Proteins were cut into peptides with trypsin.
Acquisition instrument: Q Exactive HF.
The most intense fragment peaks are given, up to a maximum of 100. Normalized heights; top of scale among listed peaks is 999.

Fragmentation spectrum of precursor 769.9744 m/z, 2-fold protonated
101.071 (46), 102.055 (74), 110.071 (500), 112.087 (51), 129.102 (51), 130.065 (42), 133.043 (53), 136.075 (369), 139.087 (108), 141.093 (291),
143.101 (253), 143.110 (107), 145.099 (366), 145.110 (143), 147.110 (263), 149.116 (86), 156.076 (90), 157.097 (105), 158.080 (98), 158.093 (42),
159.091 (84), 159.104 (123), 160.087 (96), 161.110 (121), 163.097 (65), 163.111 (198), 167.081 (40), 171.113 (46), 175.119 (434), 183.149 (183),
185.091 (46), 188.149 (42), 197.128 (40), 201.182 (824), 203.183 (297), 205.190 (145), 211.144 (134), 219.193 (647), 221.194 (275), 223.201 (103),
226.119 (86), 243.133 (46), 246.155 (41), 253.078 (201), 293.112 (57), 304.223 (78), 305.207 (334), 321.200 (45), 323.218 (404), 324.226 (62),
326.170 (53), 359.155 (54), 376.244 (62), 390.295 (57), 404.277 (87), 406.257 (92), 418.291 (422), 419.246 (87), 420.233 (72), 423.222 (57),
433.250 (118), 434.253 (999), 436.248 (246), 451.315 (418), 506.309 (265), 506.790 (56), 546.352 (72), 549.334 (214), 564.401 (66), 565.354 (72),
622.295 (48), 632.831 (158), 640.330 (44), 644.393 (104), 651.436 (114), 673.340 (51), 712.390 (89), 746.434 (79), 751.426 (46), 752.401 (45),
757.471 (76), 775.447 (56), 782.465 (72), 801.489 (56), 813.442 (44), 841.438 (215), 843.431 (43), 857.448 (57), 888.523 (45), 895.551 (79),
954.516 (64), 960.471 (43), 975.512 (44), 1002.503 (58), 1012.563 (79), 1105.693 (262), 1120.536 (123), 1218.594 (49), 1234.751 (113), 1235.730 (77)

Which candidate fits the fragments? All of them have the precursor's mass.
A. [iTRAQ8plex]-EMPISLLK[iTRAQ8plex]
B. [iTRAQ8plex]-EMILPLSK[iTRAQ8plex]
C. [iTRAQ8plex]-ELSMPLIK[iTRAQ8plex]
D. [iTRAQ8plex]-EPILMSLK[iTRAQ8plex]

It is D, [iTRAQ8plex]-EPILMSLK[iTRAQ8plex].

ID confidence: very high, 98%
Ion assignments: 451.315 is y(1), 564.401 is y(2), 651.436 is y(3), 782.465 is y(4), 895.551 is y(5), 1105.693 is y(7), 434.253 is b(1), 644.393 is b(3), 757.471 is b(4), 888.523 is b(5), 406.257 is a(1), 102.055 is immonium E